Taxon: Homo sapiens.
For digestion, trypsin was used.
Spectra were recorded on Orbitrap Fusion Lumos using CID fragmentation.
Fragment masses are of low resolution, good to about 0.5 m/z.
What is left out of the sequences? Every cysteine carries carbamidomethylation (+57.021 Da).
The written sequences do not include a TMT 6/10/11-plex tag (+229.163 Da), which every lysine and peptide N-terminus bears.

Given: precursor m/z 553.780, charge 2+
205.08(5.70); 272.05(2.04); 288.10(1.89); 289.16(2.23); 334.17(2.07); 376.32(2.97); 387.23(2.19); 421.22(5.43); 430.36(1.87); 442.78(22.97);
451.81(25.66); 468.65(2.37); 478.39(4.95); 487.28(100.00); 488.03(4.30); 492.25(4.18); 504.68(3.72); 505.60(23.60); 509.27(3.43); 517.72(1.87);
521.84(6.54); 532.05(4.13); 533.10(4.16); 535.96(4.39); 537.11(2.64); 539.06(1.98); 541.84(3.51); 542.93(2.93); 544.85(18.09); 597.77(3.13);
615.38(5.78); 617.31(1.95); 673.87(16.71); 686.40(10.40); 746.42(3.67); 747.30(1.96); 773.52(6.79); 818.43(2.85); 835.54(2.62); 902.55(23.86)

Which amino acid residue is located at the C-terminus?
The residue is aspartate (D).

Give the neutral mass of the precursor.
1105.545 Da [(m/z − 1.00728) × 2].

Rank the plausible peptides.
SLGQASEAD, probability 99%

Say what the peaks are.
487.28 b3, 902.55 b7, 544.85 prec-H2O^2, 686.40 b5, 773.52 b6, 615.38 b4, 205.08 y2, 421.22 y4, 492.25 y5, 289.16 a1, 334.17 y3, 430.36 b2

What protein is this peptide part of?
Apoptosis regulatory protein Siva (SIVA1, O15304), residues 97 to 105.

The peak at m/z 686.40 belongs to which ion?
That's b5 at m/z 686.40, in other words the first 5 residues (SLGQA), charge 1+.

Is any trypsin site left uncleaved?
No, none.